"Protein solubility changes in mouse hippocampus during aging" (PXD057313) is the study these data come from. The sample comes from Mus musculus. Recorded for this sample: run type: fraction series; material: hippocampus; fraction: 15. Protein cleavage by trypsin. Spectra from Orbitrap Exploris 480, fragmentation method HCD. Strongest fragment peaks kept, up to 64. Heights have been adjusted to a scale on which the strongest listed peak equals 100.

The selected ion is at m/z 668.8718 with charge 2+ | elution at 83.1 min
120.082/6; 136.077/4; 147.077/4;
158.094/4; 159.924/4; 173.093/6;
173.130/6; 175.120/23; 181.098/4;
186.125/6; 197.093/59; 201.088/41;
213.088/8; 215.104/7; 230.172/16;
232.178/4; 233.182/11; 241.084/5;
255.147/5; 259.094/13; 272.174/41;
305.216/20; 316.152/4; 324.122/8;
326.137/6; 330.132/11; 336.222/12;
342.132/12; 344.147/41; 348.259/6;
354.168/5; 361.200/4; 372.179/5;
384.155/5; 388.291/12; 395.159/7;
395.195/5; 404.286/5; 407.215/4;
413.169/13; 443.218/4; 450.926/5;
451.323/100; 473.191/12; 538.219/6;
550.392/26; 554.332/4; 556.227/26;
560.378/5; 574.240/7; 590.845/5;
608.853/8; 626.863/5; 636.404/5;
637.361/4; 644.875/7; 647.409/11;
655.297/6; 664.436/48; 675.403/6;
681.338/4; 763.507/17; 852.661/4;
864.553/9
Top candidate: [Acetyl]-TAEETVNVK[TMTpro]
Probability correct: 99%
Modifications: acetylation on the N-terminus and a TMTpro tag on K9
Elemental formula: C51[13C]7H98N12[15N]2O21
Precursor mass error: +6.3 ppm
Intensity explained: 60%
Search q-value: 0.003
Source protein: WD repeat-containing protein 47 (Wdr47, Q8CGF6)
Position in protein: 2-10
Organism: Mus musculus
Neutral mass: 1335.729 Da
Residues the ladder does not order: T1-A2
Interpreted peaks: 173.093 (internal AE-CO), 197.093 (b2-H2O), 201.088 (internal AE), 215.104 (b2), 241.084 (internal EE-H2O), 259.094 (internal EE), 305.216 (tag ion), 316.152 (a3), 326.137 (b3-H2O), 330.132 (internal AEE), 344.147 (b3), 451.323 (y1), 473.191 (b4), 550.392 (y2), 556.227 (b5-H2O), 574.240 (b5), 647.409 (y3-NH3), 655.297 (b6-H2O), 664.436 (y3), 763.507 (y4), 864.553 (y5)